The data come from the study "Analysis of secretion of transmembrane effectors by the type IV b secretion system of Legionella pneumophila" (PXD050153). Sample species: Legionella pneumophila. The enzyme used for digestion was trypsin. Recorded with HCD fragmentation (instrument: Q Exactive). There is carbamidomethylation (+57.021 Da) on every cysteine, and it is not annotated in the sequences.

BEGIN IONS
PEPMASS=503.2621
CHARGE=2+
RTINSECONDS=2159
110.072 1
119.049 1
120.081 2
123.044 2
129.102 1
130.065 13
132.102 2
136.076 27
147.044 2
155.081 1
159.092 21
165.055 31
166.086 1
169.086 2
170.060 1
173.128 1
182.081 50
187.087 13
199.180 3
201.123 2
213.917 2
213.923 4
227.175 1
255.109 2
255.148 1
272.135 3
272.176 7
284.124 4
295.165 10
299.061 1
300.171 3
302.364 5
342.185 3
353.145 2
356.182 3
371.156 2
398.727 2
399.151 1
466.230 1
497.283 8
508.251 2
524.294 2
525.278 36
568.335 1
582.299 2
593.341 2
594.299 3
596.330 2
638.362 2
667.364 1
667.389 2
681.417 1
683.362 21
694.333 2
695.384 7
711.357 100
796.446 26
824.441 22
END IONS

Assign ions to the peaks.
711.36 -> b6 | 182.08 -> y1 | 525.28 -> b5 | 136.08 -> immonium Y | 796.45 -> a7 | 824.44 -> b7 | 159.09 -> immonium W | 683.36 -> a6 | 295.17 -> y2 | 497.28 -> a5 | 272.18 -> internal WI-28 | 272.14 -> b2 | 356.18 -> b6^2 | 300.17 -> internal WI | 694.33 -> b6-17 | 255.11 -> b2-17 | 508.25 -> b5-17 | 155.08 -> internal GP

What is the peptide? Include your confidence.
  DRGPVWIY (confidence 0.95)

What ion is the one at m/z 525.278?
At m/z 525.278: b5, corresponding to the first 5 residues (DRGPV), charge 1+.

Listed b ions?
b2, b5, b6 and b7.